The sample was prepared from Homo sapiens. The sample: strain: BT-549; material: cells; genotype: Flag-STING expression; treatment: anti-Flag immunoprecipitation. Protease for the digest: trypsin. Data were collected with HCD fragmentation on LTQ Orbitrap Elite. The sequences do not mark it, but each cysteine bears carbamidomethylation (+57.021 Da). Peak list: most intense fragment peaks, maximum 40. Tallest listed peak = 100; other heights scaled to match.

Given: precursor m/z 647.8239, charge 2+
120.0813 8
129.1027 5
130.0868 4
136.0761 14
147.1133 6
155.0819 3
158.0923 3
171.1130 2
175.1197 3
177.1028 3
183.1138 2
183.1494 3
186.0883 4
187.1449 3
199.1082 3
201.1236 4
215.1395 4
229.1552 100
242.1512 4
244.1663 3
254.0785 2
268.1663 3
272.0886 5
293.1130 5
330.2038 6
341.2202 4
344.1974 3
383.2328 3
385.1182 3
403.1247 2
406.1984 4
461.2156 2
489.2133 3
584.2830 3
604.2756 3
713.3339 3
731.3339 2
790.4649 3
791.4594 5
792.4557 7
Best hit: AGTCVLEYATPL (confidence 0.70)
Ions assigned: 229.1552 y2, 330.2038 y3, 489.2133 b5, 731.3339 b7, 383.2328 y4-H2O, 584.2830 b6-H2O, 713.3339 b7-H2O, 461.2156 a5, 171.1130 int TP-CO, 199.1082 int TP, 293.1130 int EY, 406.1984 int LEY, 136.0761 immonium Y